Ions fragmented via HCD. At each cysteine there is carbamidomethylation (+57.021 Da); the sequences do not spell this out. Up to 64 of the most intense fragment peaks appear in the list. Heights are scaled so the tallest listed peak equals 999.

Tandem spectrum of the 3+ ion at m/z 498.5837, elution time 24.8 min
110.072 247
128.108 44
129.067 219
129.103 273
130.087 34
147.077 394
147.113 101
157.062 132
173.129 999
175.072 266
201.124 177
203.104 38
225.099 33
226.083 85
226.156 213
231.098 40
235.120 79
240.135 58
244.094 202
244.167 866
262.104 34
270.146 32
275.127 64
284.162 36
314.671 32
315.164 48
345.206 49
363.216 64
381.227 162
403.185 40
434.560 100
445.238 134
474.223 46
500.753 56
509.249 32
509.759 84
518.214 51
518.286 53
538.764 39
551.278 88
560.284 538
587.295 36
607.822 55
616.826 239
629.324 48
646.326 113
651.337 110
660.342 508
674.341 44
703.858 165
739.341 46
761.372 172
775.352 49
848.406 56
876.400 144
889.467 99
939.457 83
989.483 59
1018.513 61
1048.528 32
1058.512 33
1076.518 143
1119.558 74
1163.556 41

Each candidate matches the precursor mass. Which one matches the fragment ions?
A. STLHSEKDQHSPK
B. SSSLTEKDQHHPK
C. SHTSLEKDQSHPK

Final answer: B, SSSLTEKDQHHPK.

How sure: 99%
Assignments: 110.072 -> imm H, 129.103 -> y1-H2O, 130.087 -> y1-NH3, 147.077 -> a2, 147.113 -> y1, 157.062 -> b2-H2O, 173.129 -> int(SL-CO), 175.072 -> b2, 201.124 -> int(SL), 203.104 -> int(TE-CO), 226.156 -> y2-H2O, 231.098 -> int(TE), 235.120 -> int(HP), 244.094 -> b3-H2O, 244.167 -> y2, 262.104 -> b3, 275.127 -> int(HH), 315.164 -> y5-NH3^2+, 363.216 -> y3-H2O, 381.227 -> y3, 403.185 -> int(QHH), 445.238 -> y7^2+, 474.223 -> int(TEKD), 500.753 -> y8-H2O^2+, 509.249 -> int(KDQH), 509.759 -> y8^2+, 518.214 -> int(DQHH), 518.286 -> y4, 551.278 -> y9-H2O^2+, 560.284 -> y9^2+, 607.822 -> y10-H2O^2+, 616.826 -> y10^2+, 629.324 -> y5-NH3, 651.337 -> y11-H2O^2+, 660.342 -> y11^2+, 703.858 -> y12^2+, 761.372 -> y6, 848.406 -> b8, 889.467 -> y7, 1018.513 -> y8, 1119.558 -> y9